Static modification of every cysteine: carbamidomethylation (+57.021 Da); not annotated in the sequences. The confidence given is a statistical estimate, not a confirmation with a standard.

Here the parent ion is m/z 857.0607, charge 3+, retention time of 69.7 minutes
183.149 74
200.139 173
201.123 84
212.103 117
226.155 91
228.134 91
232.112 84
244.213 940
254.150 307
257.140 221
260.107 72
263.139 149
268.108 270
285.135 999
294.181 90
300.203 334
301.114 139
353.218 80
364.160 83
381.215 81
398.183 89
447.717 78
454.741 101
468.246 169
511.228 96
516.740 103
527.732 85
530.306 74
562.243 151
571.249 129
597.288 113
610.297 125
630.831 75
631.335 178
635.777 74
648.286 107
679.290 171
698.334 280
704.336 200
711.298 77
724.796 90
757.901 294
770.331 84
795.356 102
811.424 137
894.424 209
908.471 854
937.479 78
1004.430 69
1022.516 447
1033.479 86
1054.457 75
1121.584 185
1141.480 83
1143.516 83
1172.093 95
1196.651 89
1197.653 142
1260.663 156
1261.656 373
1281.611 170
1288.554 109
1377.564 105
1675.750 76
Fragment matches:
212.103 → NP internal
232.112 → VC-CO internal
257.140 → a2
260.107 → VC internal
285.135 → b2
294.181 → y2
364.160 → HPE internal
381.215 → y3
398.183 → b6^2
447.717 → b7^2
454.741 → y8^2
468.246 → y4
511.228 → b4
527.732 → b8^2
562.243 → b9-H2O^2
571.249 → b9^2
597.288 → y5
610.297 → PEHFV internal
635.777 → b10-H2O^2
648.286 → b5
698.334 → y6
724.796 → b11^2
770.331 → PEHFVC internal
795.356 → b6
811.424 → y7
894.424 → b7
908.471 → y8
1022.516 → y9
1054.457 → b8
1121.584 → y10
1141.480 → b9
1281.611 → y11
1288.554 → b10
1675.750 → y14
Peptide: FHPEHFVCSFCVNPLTESSFK
Confidence: confident, 99%
Mods: only the fixed ones | Chemical formula: C117H165N29O33S2 | Monoisotopic mass: 2568.1566 Da | Mass error: +1.4 ppm | Matched intensity: 54% | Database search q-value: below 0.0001 | Neutral mass: 2568.160 Da

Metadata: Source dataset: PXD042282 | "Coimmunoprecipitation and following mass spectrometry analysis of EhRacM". The sample material stems from Entamoeba histolytica HM-1:IMSS. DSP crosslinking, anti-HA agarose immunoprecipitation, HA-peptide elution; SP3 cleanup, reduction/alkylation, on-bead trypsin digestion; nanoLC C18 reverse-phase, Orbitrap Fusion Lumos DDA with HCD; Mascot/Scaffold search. Digestion enzyme: trypsin. Recorded on Orbitrap Fusion Lumos.